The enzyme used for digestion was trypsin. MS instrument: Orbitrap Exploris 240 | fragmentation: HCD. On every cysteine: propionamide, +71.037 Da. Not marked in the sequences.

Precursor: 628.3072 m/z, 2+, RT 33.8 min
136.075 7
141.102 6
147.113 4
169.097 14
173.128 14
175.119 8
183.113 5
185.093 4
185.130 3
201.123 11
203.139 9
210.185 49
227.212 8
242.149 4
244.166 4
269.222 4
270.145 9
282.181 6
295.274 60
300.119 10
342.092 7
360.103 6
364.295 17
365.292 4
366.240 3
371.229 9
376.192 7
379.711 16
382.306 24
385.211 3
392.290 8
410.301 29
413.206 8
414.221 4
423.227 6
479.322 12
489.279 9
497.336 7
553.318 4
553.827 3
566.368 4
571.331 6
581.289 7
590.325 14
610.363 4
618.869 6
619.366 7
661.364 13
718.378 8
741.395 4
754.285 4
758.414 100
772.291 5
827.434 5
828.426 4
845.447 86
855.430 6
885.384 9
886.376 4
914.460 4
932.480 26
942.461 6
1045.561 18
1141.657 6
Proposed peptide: EDDLPSDLPALA - 70%
Ions assigned: 203.139 y2, 371.229 y4, 360.103 b3, 885.384 b8, 185.130 y2-H2O, 342.092 b3-H2O, 754.285 b7-H2O